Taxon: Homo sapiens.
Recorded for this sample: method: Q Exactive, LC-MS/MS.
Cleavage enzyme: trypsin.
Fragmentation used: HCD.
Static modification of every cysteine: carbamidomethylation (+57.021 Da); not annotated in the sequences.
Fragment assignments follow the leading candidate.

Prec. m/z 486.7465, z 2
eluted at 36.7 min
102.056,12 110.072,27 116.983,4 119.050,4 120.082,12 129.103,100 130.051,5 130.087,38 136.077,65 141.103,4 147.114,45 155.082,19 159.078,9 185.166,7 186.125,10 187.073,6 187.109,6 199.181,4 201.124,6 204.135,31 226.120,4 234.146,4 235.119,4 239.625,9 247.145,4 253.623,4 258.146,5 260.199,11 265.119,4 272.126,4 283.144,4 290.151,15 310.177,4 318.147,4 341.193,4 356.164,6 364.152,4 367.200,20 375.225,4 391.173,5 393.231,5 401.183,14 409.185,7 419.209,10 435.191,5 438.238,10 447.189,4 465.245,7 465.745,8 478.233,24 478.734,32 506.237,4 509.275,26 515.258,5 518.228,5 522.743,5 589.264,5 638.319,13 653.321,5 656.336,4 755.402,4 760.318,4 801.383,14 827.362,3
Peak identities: imm(E) 102.056; y1-H2O 129.103; y1-NH3 130.087; imm(Y) 136.077; y1 147.114; y2-H2O 186.125; y2-NH3 187.109; y2 204.135; int EAA 272.126; b2-NH3 318.147; int YEA 364.152; y3 367.200; int YEAA 435.191; y4 438.238; b3-NH3 447.189; p-NH3^2 478.233; y5 509.275; b4-NH3 518.228; b5-NH3 589.264; y6 638.319; y7 801.383
Sequences that fit: {"[Carbamyl]-KYEAAYGK": "very high"}
Mods: carbamylation on the N-terminus
Calculated mass: 971.4712 Da
Share of listed intensity explained: 59%
Bond coverage: 7 of 7
Measured neutral mass: 971.478 Da